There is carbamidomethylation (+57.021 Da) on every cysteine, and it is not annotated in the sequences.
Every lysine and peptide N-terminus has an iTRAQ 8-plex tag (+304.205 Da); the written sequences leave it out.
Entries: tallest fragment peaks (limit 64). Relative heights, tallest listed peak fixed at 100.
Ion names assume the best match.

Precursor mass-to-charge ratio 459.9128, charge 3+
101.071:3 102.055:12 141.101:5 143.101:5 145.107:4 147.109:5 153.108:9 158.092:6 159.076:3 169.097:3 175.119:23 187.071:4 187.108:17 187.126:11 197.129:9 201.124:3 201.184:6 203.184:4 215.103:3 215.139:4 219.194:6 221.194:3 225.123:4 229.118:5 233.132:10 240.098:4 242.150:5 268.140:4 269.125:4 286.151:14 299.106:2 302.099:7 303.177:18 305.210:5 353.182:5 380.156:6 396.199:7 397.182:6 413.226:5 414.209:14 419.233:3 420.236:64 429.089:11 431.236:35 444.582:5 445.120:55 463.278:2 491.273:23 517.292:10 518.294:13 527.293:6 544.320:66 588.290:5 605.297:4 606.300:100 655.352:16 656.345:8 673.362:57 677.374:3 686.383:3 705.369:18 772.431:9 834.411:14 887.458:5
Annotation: 606.30 (b3) | 544.32 (y4) | 420.24 (b1) | 673.36 (y5) | 431.24 (y3) | 491.27 (b2) | 175.12 (y1) | 303.18 (y2) | 705.37 (b4) | 187.11 (internal-DV-CO) | 655.35 (y5-H2O) | 286.15 (y2-NH3) | 834.41 (b5) | 414.21 (y3-NH3) | 102.06 (Imm-E) | 772.43 (y6) | 656.35 (y5-H2O iso1) | 158.09 (y1-NH3) | 527.29 (y4-NH3) | 305.21 (tag ion) | 588.29 (b3-H2O) | 413.23 (y3-H2O) | 229.12 (internal-VE) | 887.46 (y7) | 242.15 (internal-LQ) | 187.07 (internal-AD) | 201.12 (internal-VE-CO) | 677.37 (a4) | 101.07 (Imm-Q) | 215.10 (internal-DV) | 159.08 (internal-AD-CO) | 463.28 (a2)
Interpretation: N[+0.9840]ADVELQQR 99%
Modified residues: deamidation on N1; Precursor error: -2.7 ppm; Explained intensity: 71%; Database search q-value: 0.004; Measured neutral mass: 1376.717 Da; Residues the ladder does not order: none

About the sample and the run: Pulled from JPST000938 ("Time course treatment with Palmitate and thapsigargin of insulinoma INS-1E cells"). This sample is of Rattus rattus origin. The sample: material: INS-1E insulinoma cells; strain: INS-1E. The peptides come from proteins digested with trypsin. These are HCD spectra acquired on LTQ Orbitrap Velos.